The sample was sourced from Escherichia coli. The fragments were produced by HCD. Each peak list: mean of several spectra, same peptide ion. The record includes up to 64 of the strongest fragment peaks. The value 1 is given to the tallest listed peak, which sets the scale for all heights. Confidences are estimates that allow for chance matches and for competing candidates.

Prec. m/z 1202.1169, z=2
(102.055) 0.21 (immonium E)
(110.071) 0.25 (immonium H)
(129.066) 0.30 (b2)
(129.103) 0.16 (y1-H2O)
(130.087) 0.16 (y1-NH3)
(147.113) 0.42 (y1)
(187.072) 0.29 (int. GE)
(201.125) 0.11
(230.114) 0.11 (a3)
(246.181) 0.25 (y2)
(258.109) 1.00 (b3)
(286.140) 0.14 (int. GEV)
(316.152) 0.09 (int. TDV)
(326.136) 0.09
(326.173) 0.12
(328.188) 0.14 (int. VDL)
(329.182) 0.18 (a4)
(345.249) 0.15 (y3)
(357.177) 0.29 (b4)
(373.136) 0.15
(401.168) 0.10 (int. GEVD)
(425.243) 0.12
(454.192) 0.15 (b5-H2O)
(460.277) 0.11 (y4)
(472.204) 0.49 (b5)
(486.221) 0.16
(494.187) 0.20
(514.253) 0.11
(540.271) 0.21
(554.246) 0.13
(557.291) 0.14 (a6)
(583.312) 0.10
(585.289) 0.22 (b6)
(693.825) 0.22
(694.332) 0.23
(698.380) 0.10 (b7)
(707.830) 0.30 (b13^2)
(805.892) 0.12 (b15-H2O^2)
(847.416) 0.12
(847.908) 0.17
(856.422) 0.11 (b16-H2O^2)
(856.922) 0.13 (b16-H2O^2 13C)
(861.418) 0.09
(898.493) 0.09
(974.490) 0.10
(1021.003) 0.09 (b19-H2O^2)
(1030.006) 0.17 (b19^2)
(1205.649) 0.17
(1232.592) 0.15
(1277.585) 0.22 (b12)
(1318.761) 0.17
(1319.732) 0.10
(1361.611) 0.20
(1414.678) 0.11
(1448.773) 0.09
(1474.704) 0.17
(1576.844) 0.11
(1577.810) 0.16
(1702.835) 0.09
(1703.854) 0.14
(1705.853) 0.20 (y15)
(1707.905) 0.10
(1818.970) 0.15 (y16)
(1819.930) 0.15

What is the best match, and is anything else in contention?
AGEVDLLEEELGHLTTLTDVVK with a sodium ion in place of a proton (+21.982 Da) (unlocalised)
Match probability: 0.99